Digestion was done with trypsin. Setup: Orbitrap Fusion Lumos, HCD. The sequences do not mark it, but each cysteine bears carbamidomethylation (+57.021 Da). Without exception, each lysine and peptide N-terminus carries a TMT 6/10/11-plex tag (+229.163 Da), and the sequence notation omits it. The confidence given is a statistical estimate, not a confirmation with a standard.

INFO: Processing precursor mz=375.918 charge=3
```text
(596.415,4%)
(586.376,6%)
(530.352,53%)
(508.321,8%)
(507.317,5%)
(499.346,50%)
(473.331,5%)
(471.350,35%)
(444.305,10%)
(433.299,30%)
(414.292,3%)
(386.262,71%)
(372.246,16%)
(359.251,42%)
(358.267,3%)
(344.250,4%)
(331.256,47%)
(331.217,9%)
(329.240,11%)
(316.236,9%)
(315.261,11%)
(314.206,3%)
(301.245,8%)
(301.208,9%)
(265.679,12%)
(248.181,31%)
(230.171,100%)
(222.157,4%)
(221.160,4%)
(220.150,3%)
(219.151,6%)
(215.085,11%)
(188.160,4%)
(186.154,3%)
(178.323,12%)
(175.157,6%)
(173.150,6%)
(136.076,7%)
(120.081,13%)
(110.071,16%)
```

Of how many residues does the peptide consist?
7 residues.

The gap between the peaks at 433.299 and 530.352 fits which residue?
gap=97.053; residue=proline (P); residue mass=97.053

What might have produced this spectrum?
VGLPPGK
Confidence in the match: 95%

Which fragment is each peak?
230.171 = intact tag | 386.262 = b2 | 530.352 = y3 | 499.346 = b3 | 359.251 = y1-NH3 | 471.350 = a3 | 433.299 = y2 | 265.679 = y3++ | 329.240 = b1 | 301.245 = a1 | 358.267 = a2 | 314.206 = y4++

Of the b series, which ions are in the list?
b1, b2 and b3.

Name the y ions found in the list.
y2, y3 and y4.

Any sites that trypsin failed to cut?
None were missed.